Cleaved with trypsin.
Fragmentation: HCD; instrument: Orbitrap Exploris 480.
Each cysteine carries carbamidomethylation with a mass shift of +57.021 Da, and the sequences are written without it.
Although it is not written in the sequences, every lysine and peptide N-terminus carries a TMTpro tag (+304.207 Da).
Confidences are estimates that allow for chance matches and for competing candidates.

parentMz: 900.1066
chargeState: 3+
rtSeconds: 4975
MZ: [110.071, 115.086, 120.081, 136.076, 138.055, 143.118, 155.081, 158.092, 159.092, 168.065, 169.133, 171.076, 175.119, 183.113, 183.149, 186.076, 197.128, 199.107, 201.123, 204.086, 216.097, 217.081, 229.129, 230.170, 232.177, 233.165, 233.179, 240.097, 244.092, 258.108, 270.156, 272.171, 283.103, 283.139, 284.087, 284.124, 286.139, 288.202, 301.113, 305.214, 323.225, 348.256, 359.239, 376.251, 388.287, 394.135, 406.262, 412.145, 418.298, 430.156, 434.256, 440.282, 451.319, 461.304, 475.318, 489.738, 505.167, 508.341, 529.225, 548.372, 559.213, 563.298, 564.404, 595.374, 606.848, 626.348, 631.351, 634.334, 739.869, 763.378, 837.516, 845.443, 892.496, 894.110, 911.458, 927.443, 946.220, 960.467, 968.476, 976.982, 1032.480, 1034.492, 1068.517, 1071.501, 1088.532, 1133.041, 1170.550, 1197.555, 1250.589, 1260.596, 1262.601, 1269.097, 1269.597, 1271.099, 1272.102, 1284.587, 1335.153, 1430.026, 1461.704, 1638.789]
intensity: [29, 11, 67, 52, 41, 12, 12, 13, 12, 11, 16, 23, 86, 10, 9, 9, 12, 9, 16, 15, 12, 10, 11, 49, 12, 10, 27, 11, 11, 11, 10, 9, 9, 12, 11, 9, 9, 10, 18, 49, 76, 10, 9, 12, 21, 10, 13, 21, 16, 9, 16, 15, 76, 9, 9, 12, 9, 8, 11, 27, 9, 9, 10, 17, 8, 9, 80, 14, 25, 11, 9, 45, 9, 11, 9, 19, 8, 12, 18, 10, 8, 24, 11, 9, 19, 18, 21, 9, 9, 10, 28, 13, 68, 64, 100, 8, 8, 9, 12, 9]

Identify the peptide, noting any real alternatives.
- EEAENTLQ(deam)SFRQDVDNASLAR (confidence 0.95)

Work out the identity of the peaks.
y1+ 175.12; y6+ 631.35; immonium F 120.08; whole tag 305.21; y8+ 845.44; b20++ 1262.60; y13++ 739.87; b15++ 1034.49; b18++ 1170.55; y10+ 1088.53; b13++ 927.44; y17++ 968.48; int(DNA) 301.11; y20++ 1133.04; b1+ 434.26; b3+ 634.33; a1+ 406.26; y1-NH3+ 158.09; y13-NH3+ 1461.70; y9+ 960.47; y2-NH3+ 229.13; b4+ 763.38; precursor-H2O+++ 894.11; y19++ 1068.52; b14++ 976.98; b2+ 563.30; y10-NH3+ 1071.50; y16++ 911.46; y3+ 359.24

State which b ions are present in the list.
b1, b2, b3, b4, b13, b14, b15, b18 and b20.

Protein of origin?
Vimentin (VIM, P08670), residues 197 to 217.

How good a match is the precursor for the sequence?
Expected m/z 900.1128; deviation -6.9 ppm.

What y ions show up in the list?
y1, y3, y6, y8, y9, y10, y13, y16, y17, y19 and y20.